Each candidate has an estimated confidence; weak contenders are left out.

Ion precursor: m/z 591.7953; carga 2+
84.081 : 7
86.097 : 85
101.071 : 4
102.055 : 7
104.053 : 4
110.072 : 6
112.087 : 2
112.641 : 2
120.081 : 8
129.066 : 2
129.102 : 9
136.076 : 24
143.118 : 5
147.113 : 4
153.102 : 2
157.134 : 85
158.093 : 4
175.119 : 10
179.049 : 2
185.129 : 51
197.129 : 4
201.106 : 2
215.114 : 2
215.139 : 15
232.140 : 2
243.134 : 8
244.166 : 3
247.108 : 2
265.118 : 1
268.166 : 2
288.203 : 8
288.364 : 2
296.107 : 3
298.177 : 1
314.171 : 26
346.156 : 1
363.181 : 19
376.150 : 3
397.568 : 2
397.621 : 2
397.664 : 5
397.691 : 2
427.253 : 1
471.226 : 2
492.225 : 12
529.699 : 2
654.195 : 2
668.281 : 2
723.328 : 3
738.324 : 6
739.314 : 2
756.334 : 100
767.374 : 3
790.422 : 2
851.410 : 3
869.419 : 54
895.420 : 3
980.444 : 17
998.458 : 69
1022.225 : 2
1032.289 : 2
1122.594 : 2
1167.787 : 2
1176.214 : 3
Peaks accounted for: y6 (756.33) | a2 (157.13) | imm. L/I (86.10) | y8 (998.46) | y7 (869.42) | b2 (185.13) | b3 (314.17) | imm. Y (136.08) | y3 (363.18) | y8-H2O (980.44) | int. IE-CO (215.14) | y4 (492.23) | y1 (175.12) | int. IE (243.13) | imm. E (102.06) | y6-H2O (738.32) | imm. M (104.05) | y1-NH3 (158.09) | y7-H2O (851.41) | y2 (232.14) | int. YT-H2O (247.11) | y6-NH3 (739.31) | y2-NH3 (215.11) | imm. R-NH3 (112.09) | b4 (427.25) | y3-NH3 (346.16) | int. YT (265.12)
Top candidate: AIEIYTEMGR
Reliability: 0.99
Modified residues: none | Formula: C51H83N13O17S | Theoretical neutral mass: 1181.5751 Da | Source protein: Putative soluble NSF attachment protein (SNAP) (A0A3Q0KGK8) | Organism: Schistosoma mansoni | Measured neutral mass: 1181.576 Da | Order not fixed by the main ion series: A1-I2, Y5-T6

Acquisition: The sample was taken from Schistosoma mansoni. Sample details: material: esophageal fragment; time: adult, 45 days after mouse infection. Enzyme used for proteolysis: trypsin.